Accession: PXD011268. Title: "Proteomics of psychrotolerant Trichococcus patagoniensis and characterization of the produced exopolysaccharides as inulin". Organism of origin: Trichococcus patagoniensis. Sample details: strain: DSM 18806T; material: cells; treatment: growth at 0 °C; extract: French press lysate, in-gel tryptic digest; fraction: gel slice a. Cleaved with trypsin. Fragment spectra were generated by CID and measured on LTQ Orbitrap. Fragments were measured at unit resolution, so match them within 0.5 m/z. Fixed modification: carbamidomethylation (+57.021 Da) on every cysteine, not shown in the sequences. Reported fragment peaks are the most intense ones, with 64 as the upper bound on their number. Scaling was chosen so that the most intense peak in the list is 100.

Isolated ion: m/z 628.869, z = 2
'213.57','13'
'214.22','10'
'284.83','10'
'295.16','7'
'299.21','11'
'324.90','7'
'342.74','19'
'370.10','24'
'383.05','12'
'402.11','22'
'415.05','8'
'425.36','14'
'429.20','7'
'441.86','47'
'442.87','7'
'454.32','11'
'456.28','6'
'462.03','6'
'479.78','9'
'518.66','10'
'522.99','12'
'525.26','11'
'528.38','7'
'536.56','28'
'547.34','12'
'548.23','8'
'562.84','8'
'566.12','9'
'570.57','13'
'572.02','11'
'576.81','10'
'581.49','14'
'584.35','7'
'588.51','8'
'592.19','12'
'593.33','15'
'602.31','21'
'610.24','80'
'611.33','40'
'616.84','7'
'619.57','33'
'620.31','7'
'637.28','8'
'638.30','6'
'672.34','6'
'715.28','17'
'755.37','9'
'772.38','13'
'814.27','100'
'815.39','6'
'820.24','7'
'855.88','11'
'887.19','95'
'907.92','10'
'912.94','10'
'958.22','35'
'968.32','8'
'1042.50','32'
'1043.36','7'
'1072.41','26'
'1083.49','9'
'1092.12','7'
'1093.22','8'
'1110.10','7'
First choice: LANAN[Deamidated]GLTVAALK (very high)
Mods: deamidation on N5
Formula: C55H97N15O18
Calculated mass: 1255.7136 Da
Protein match: Peptidoglycan hydrolase (C8U37_109147, A0A2T5IKN3)
Protein positions: 801-813
Precursor neutral mass: 1255.723 Da
Residues the ladder does not order: L1-A2, T8-V9, A10-K13
What each peak is: 887.19 y9, 958.22 y10, 619.57 prec-H2O++, 536.56 y11++, 1072.41 y11, 370.10 b4, 402.11 y4, 602.31 y6, 715.28 y7, 772.38 y8, 479.78 y10++, 637.28 b7-H2O, 584.35 y6-H2O